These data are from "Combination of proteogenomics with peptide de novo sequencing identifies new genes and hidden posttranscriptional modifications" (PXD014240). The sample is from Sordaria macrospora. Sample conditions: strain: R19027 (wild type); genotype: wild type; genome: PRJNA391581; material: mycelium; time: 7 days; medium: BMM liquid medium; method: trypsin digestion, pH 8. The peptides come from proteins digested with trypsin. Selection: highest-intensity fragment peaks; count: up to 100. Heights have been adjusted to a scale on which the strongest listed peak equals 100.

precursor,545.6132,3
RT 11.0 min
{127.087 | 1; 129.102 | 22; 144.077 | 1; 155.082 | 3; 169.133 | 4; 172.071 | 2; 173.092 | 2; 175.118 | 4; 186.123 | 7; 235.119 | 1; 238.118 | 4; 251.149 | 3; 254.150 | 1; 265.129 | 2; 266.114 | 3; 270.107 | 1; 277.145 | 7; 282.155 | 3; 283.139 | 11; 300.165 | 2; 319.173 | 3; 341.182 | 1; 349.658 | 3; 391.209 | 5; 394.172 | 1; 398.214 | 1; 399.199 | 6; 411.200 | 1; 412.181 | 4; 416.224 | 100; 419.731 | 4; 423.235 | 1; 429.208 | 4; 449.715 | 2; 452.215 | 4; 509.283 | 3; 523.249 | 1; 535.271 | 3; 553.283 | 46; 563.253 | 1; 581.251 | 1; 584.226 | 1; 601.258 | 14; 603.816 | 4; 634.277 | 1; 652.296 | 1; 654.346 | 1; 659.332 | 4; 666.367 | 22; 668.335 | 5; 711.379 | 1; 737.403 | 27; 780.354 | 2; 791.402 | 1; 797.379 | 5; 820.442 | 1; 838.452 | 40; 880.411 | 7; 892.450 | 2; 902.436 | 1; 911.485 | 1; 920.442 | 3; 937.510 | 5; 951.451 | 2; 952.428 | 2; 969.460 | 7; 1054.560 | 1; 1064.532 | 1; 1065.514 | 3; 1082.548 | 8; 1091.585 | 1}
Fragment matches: [(175.118, "y1 +R"), (319.173, "y3 +GS"), (416.224, "y4 +P"), (553.283, "y5 +H"), (277.145, "y5++"), (666.367, "y6 +L"), (737.403, "y7 +A"), (838.452, "y8 +T"), (419.731, "y8++"), (937.510, "y9 +V"), (1091.585, "y11 +GP"), (603.816, "y12++ +D"), (668.335, "y13++ +E"), (172.071, "b2 +NG"), (300.165, "b3 +K"), (429.208, "b4 +E"), (601.258, "b6 +DG"), (349.658, "b7++ +P"), (797.379, "b8 +V"), (449.715, "b9++ +T"), (969.460, "b10 +A"), (1082.548, "b11 +L"), (398.214, "y4-H2O"), (535.271, "y5-H2O"), (820.442, "y8-H2O"), (509.283, "y10-NH3++"), (659.332, "y13-H2O++"), (282.155, "b3-H2O"), (283.139, "b3-NH3"), (411.200, "b4-H2O"), (412.181, "b4-NH3"), (584.226, "b6-NH3"), (780.354, "b8-NH3"), (880.411, "b9-H2O"), (951.451, "b10-H2O"), (952.428, "b10-NH3"), (1064.532, "b11-H2O"), (1065.514, "b11-NH3"), (144.077, "a2"), (127.087, "int. GP-CO"), (155.082, "int. GP"), (173.092, "int. TA"), (186.123, "int. GK"), (235.119, "int. HP"), (251.149, "int. LH"), (254.150, "int. GPV"), (270.107, "int. DGP"), (423.235, "int. TALH")]
Proposed peptide: NGKEDGPVTALHPGSR, probability 0.99
Monoisotopic mass: 1633.8172 Da
Precursor error: +0.3 ppm
Intensity explained: 84%
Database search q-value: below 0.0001
Species: Sordaria macrospora
Order not shown by the fragments: N1-G2, G14-S15